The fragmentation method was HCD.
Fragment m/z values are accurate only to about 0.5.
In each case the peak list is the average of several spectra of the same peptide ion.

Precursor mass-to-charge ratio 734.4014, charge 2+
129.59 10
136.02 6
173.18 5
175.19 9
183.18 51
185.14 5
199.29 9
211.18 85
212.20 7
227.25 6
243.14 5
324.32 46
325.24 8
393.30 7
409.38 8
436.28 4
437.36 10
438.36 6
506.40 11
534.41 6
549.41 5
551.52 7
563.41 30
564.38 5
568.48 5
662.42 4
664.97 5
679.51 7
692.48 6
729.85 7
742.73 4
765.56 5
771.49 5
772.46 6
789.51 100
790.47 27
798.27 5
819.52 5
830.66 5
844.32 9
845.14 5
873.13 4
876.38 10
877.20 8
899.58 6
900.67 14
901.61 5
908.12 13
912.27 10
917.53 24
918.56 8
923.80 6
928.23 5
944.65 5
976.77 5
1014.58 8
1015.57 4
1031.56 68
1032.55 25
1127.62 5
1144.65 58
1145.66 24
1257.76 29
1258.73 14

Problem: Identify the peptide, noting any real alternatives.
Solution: PLIINQPEGPSFR
P(correct): 99%
Also possible: none in contention

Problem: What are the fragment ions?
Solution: 175.19: y1, 506.40: y4, 563.41: y5, 692.48: y6, 789.51: y7, 917.53: y8, 1031.56: y9, 1144.65: y10, 1257.76: y11, 211.18: b2, 324.32: b3, 437.36: b4, 551.52: b5, 679.51: b6, 771.49: y7-H2O, 772.46: y7-NH3, 899.58: y8-H2O, 1014.58: y9-NH3, 1127.62: y10-NH3, 534.41: b5-NH3, 662.42: b6-NH3, 944.65: b9-H2O, 183.18: a2, 409.38: y3 or a4, 564.38: y5 M+1, 790.47: y7 M+1, 918.56: y8 M+1, 1015.57: y9-NH3 M+1, 1032.55: y9 M+1, 1145.66: y10 M+1, 1258.73: y11 M+1

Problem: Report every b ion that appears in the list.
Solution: b2, b3, b4, b5 and b6.

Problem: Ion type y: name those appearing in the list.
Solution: y1, y4, y5, y6, y7, y8, y9, y10 and y11.